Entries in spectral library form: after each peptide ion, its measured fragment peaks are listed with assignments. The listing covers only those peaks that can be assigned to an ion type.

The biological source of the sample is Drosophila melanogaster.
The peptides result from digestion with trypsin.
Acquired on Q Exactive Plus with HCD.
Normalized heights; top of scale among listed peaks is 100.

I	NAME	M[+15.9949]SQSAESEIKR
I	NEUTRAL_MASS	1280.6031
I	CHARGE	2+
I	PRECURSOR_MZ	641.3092
|| Product m/z || Abundance || annotation ||
|| 101.071 || 30.8 || immonium Q ||
|| 175.119 || 22.7 || y1 ||
|| 207.080 || 12.8 || a2 ||
|| 235.075 || 23.1 || b2 ||
|| 299.135 || 7.9 || b3-CH4SO ||
|| 303.214 || 13.0 || y2 ||
|| 363.133 || 34.1 || b3 ||
|| 416.299 || 11.7 || y3 ||
|| 432.156 || 8.1 || b4-H2O ||
|| 450.164 || 8.3 || b4 ||
|| 515.271 || 8.2 || y9-H2O²⁺ ||
|| 515.762 || 16.0 || y9-NH3²⁺ ||
|| 558.786 || 16.5 || y10-H2O²⁺ ||
|| 609.310 || 100.0 || prec-CH4SO²⁺ ||
|| 632.304 || 43.6 || prec-H2O²⁺ ||
|| 632.372 || 30.0 || y5 ||
|| 761.416 || 22.6 || y6 ||
|| 832.452 || 35.3 || y7 ||
|| 919.485 || 65.2 || y8 ||
|| 1030.524 || 9.9 || y9-NH3 ||
|| 1047.545 || 11.5 || y9 ||
|| 1134.577 || 7.7 || y10 ||
Confidence: almost certain

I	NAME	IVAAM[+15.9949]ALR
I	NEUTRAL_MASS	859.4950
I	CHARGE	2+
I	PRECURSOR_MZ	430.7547
|| Product m/z || Abundance || annotation ||
|| 72.082 || 22.5 || immonium V ||
|| 86.097 || 100.0 || immonium L/I ||
|| 112.087 || 1.9 || immonium R-NH3 ||
|| 115.087 || 2.8 || int. AA-CO ||
|| 143.081 || 3.5 || int. AA ||
|| 143.118 || 5.7 || int. VA-CO ||
|| 157.134 || 7.9 || int. AL-CO ||
|| 171.113 || 4.1 || int. VA ||
|| 175.119 || 8.8 || y1 ||
|| 185.129 || 4.2 || int. AL ||
|| 185.165 || 64.6 || a2 ||
|| 213.160 || 26.3 || b2 ||
|| 242.150 || 1.5 || int. VAA ||
|| 284.197 || 2.5 || b3 ||
|| 288.203 || 2.5 || y2 ||
|| 289.160 || 2.9 || y5²⁺ ||
|| 324.679 || 3.7 || y6²⁺ ||
|| 359.241 || 2.1 || y3 ||
|| 361.155 || 1.2 || int. AAM[+15.9949]A ||
|| 374.214 || 2.7 || y7²⁺ ||
|| 506.276 || 5.7 || y4 ||
|| 513.315 || 2.2 || y5-CH4SO ||
|| 577.313 || 7.1 || y5 ||
|| 584.352 || 27.6 || y6-CH4SO ||
|| 648.350 || 49.5 || y6 ||
|| 683.420 || 2.4 || y7-CH4SO ||
|| 747.420 || 7.4 || y7 ||
Confidence: almost certain

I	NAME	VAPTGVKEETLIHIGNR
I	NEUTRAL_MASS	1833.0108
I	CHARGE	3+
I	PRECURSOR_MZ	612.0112
|| Product m/z || Abundance || annotation ||
|| 143.118 || 16.3 || a2 ||
|| 171.113 || 12.3 || b2 ||
|| 175.119 || 6.5 || y1 ||
|| 240.134 || 1.8 || int. TGV-H2O ||
|| 258.145 || 2.1 || int. TGV ||
|| 298.667 || 19.4 || y5²⁺ ||
|| 327.203 || 3.7 || b7²⁺ ||
|| 346.183 || 13.0 || y3 ||
|| 355.197 || 2.8 || int. PTGV ||
|| 459.268 || 16.0 || y4 ||
|| 462.274 || 2.8 || y8²⁺ ||
|| 522.958 || 5.2 || y14³⁺ ||
|| 555.309 || 100.0 || y15³⁺ ||
|| 578.988 || 20.1 || y16³⁺ ||
|| 591.315 || 1.8 || y10²⁺ ||
|| 596.327 || 25.8 || y5 ||
|| 606.008 || 3.6 || prec-H2O³⁺ ||
|| 655.366 || 9.8 || y11²⁺ ||
|| 688.383 || 1.6 || b13²⁺ ||
|| 709.411 || 6.3 || y6 ||
|| 733.410 || 10.2 || y13²⁺ ||
|| 783.933 || 10.0 || y14²⁺ ||
|| 822.489 || 1.8 || y7 ||
|| 832.460 || 28.2 || y15²⁺ ||
|| 867.978 || 2.5 || y16²⁺ ||
|| 923.540 || 2.3 || y8 ||
|| 1052.585 || 2.5 || y9 ||
|| 1125.609 || 2.6 || b11 ||
|| 1181.624 || 2.8 || y10 ||
|| 1309.724 || 1.5 || y11 ||
Confidence: almost certain

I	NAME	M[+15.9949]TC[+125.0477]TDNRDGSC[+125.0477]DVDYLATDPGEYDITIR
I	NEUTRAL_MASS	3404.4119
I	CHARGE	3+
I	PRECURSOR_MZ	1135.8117
|| Product m/z || Abundance || annotation ||
|| 249.090 || 5.3 || b2 ||
|| 249.159 || 2.1 || int. YL-CO ||
|| 251.102 || 1.8 || int. DY-CO ||
|| 270.108 || 1.3 || int. DPG ||
|| 277.155 || 2.1 || int. YL ||
|| 279.097 || 2.2 || int. DY ||
|| 284.124 || 1.6 || int. PGE ||
|| 288.203 || 1.5 || y2 ||
|| 348.192 || 1.2 || int. YLA ||
|| 371.240 || 1.7 || y3-H2O ||
|| 389.251 || 5.5 || y3 ||
|| 392.182 || 2.0 || int. DYL ||
|| 401.203 || 1.8 || int. LATD ||
|| 463.218 || 1.2 || int. DYLA ||
|| 477.148 || 1.2 || b3 ||
|| 502.335 || 7.1 || y4 ||
|| 532.275 || 17.4 || y9²⁺ ||
|| 558.187 || 1.4 || int. C[+125.0477]DVD ||
|| 562.215 || 2.3 || int. PGEYD ||
|| 589.791 || 2.1 || y10²⁺ ||
|| 617.362 || 3.2 || y5 ||
|| 666.825 || 2.8 || y12-H2O²⁺ ||
|| 693.219 || 1.3 || b5 ||
|| 774.263 || 3.0 || b12-H2O²⁺ ||
|| 780.424 || 7.4 || y6 ||
|| 783.269 || 6.5 || b12²⁺ ||
|| 823.798 || 2.3 || b13-H2O²⁺ ||
|| 832.802 || 3.3 || b13²⁺ ||
|| 881.311 || 8.3 || b14-H2O²⁺ ||
|| 890.316 || 26.3 || b14²⁺ ||
|| 909.469 || 2.4 || y7 ||
|| 962.842 || 4.2 || b15-H2O²⁺ ||
|| 963.346 || 6.1 || b15-H2O²⁺+i ||
|| 966.487 || 6.0 || y8 ||
|| 971.848 || 10.2 || b15²⁺ ||
|| 1014.390 || 1.6 || b8-CH4SO ||
|| 1019.386 || 2.6 || b16-H2O²⁺ ||
|| 1028.390 || 3.7 || b16²⁺ ||
|| 1045.525 || 1.5 || y9-H2O ||
|| 1063.542 || 100.0 || y9 ||
|| 1063.904 || 1.9 || b17²⁺ ||
|| 1078.392 || 2.2 || b8 ||
|| 1129.808 || 1.5 || prec-H2O³⁺ ||
|| 1162.941 || 1.2 || b19-H2O²⁺ ||
|| 1178.569 || 18.9 || y10 ||
|| 1222.444 || 1.9 || b10 ||
|| 1279.618 || 26.8 || y11 ||
|| 1332.643 || 3.5 || y12-H2O ||
|| 1350.655 || 25.6 || y12 ||
|| 1445.725 || 1.3 || y13-H2O ||
|| 1450.502 || 1.8 || b11 ||
|| 1463.738 || 6.8 || y13 ||
|| 1501.535 || 1.1 || b12-CH4SO ||
|| 1565.529 || 3.2 || b12 ||
|| 1626.795 || 2.1 || y14 ||
|| 1664.599 || 4.5 || b13 ||
|| 1715.630 || 1.8 || b14-CH4SO ||
|| 1741.823 || 1.9 || y15 ||
|| 1761.610 || 1.2 || b14-H2O ||
|| 1779.627 || 8.4 || b14 ||
|| 1878.698 || 1.4 || b15-CH4SO ||
|| 1942.691 || 4.8 || b15 ||
|| 2055.775 || 3.2 || b16 ||
|| 2126.816 || 1.2 || b17 ||
|| 2342.880 || 2.9 || b19 ||
Confidence: almost certain